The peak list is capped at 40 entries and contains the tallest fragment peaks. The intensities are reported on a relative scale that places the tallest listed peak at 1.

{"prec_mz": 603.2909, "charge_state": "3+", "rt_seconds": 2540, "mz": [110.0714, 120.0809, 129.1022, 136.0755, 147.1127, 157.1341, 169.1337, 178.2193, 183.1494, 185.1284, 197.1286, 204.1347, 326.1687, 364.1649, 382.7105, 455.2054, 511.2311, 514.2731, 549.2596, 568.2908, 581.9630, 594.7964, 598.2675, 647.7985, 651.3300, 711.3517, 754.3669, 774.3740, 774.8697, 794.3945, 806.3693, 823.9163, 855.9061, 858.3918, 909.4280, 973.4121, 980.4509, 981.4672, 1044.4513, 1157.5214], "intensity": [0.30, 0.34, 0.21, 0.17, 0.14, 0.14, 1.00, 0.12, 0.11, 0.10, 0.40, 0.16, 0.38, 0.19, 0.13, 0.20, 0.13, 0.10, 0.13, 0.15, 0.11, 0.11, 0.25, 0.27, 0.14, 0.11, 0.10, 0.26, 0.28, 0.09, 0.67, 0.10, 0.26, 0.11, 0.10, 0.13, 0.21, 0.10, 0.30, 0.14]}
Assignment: PVSMVHLADM[Oxidation]LSFC[Carbamidomethyl]GK [99%]
Chemical formula: C78H126N20O23S3 | Calculated mass: 1806.8467 Da | Mass error: +2.3 ppm | Intensity explained: 88% | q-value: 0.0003 | Observed mass: 1806.851 Da | Termini: one end was not made by the enzyme | Order taken from the database: S3-V5
Peak annotations: 147.1127 y1; 204.1347 y2; 364.1649 y3; 511.2311 y4; 598.2675 y5; 711.3517 y6; 858.3918 y7; 973.4121 y8; 1044.4513 y9; 647.7985 y11^2; 806.3693 y14^2; 855.9061 y15^2; 197.1286 b2; 514.2731 b5; 651.3300 b6; 326.1687 b6^2; 382.7105 b7^2; 549.2596 b10^2; 129.1022 y1-H2O; 794.3945 y7-CH4SO; 980.4509 y9-CH4SO; 774.3740 y14-CH4SO^2; 823.9163 y15-CH4SO^2; 169.1337 a2; 581.9630 precursor-CH4SO^3; 157.1341 int(LA-CO); 185.1284 int(LA); 455.2054 int(SMVH); 110.0714 immonium H; 120.0809 immonium F; 774.8697 y14-CH4SO^2 isotope; 981.4672 y9-CH4SO isotope

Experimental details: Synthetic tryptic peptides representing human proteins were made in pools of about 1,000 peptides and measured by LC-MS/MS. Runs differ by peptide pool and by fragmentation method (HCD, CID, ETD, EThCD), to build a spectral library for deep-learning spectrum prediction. Conditions of this sample: run type: standard; material: synthetic tryptic peptide pool. Measured on Orbitrap Fusion ETD (HCD). These are synthetic peptides, not a digest.